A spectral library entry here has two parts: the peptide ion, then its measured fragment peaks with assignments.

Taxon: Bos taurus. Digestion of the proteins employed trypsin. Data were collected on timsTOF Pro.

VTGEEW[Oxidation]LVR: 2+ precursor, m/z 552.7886
m/z: 253.17; intensity: 34
m/z: 288.12; intensity: 33; id: internal-TGE
m/z: 340.20; intensity: 19
m/z: 358.16; intensity: 21
m/z: 359.19; intensity: 24; id: a4
m/z: 387.19; intensity: 40; id: b4
m/z: 387.28; intensity: 33; id: y3
m/z: 396.19; intensity: 19
m/z: 417.16; intensity: 40; id: internal-TGEE
m/z: 418.18; intensity: 22
m/z: 422.23; intensity: 23
m/z: 422.75; intensity: 21
m/z: 430.26; intensity: 23
m/z: 431.75; intensity: 24
m/z: 434.28; intensity: 18
m/z: 444.77; intensity: 19
m/z: 447.18; intensity: 19
m/z: 470.50; intensity: 23
m/z: 488.23; intensity: 19
m/z: 489.76; intensity: 20
m/z: 489.78; intensity: 21
m/z: 490.27; intensity: 27
m/z: 494.25; intensity: 84; id: y8-H2O^2
m/z: 495.27; intensity: 22
m/z: 503.26; intensity: 288; id: y8^2
m/z: 520.29; intensity: 19
m/z: 526.27; intensity: 18
m/z: 535.28; intensity: 22
m/z: 543.31; intensity: 45
m/z: 543.78; intensity: 79; id: parent-H2O^2
m/z: 547.62; intensity: 22
m/z: 555.30; intensity: 23
m/z: 557.82; intensity: 25
m/z: 574.39; intensity: 22
m/z: 589.34; intensity: 186; id: y4
m/z: 603.28; intensity: 18
m/z: 614.33; intensity: 23
m/z: 640.36; intensity: 30
m/z: 657.67; intensity: 19
m/z: 671.39; intensity: 24
m/z: 673.31; intensity: 38
m/z: 673.41; intensity: 22
m/z: 675.00; intensity: 21
m/z: 692.89; intensity: 36
m/z: 693.86; intensity: 19
m/z: 717.35; intensity: 22
m/z: 718.39; intensity: 243; id: y5
m/z: 731.39; intensity: 34
m/z: 765.38; intensity: 40
m/z: 770.45; intensity: 37
m/z: 780.41; intensity: 18
m/z: 780.43; intensity: 20
m/z: 785.40; intensity: 30
m/z: 797.02; intensity: 23
m/z: 831.39; intensity: 26; id: b7
m/z: 847.43; intensity: 127; id: y6
m/z: 849.32; intensity: 21
m/z: 900.44; intensity: 34
m/z: 904.39; intensity: 21
m/z: 904.45; intensity: 999; id: y7
m/z: 987.50; intensity: 19; id: y8-H2O
m/z: 988.49; intensity: 27
m/z: 1005.50; intensity: 320; id: y8
m/z: 1015.49; intensity: 21
P(correct): 0.90

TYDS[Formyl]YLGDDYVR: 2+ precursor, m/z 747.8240
m/z: 237.12; intensity: 299; id: a2
m/z: 265.12; intensity: 110; id: b2
m/z: 380.15; intensity: 324; id: b3
m/z: 427.28; intensity: 77
m/z: 429.24; intensity: 63
m/z: 451.27; intensity: 74
m/z: 485.25; intensity: 60
m/z: 495.17; intensity: 169; id: b4
m/z: 543.72; intensity: 64
m/z: 556.27; intensity: 72
m/z: 579.28; intensity: 71
m/z: 582.26; intensity: 62
m/z: 589.85; intensity: 75
m/z: 592.78; intensity: 63
m/z: 599.37; intensity: 90
m/z: 608.66; intensity: 75
m/z: 609.31; intensity: 59
m/z: 609.81; intensity: 90
m/z: 612.22; intensity: 139
m/z: 619.29; intensity: 66
m/z: 619.31; intensity: 95
m/z: 630.24; intensity: 101; id: a5
m/z: 634.34; intensity: 77
m/z: 637.31; intensity: 635
m/z: 639.83; intensity: 75
m/z: 640.23; intensity: 65; id: b5-H2O
m/z: 658.23; intensity: 107; id: b5
m/z: 662.81; intensity: 155
m/z: 667.30; intensity: 116; id: y5
m/z: 672.74; intensity: 68
m/z: 681.36; intensity: 133
m/z: 687.32; intensity: 103
m/z: 687.34; intensity: 72
m/z: 695.37; intensity: 59
m/z: 695.83; intensity: 384
m/z: 697.30; intensity: 84; id: y11^2
m/z: 698.28; intensity: 77
m/z: 714.25; intensity: 76
m/z: 724.33; intensity: 999; id: y6
m/z: 730.32; intensity: 92
m/z: 738.38; intensity: 107
m/z: 738.82; intensity: 104; id: parent-H2O^2
m/z: 738.86; intensity: 216
m/z: 738.90; intensity: 90
m/z: 739.82; intensity: 136
m/z: 740.36; intensity: 93
m/z: 741.25; intensity: 143
m/z: 742.36; intensity: 62
m/z: 742.68; intensity: 66
m/z: 749.90; intensity: 59
m/z: 771.32; intensity: 97; id: b6
m/z: 774.34; intensity: 61
m/z: 811.33; intensity: 62
m/z: 828.40; intensity: 83
m/z: 837.41; intensity: 602; id: y7
m/z: 840.32; intensity: 106
m/z: 902.42; intensity: 60
m/z: 920.89; intensity: 88
m/z: 922.79; intensity: 81
m/z: 966.48; intensity: 62
m/z: 1000.47; intensity: 90; id: y8
m/z: 1115.49; intensity: 99; id: y9
m/z: 1173.64; intensity: 71
m/z: 1230.53; intensity: 524; id: y10
P(correct): 0.90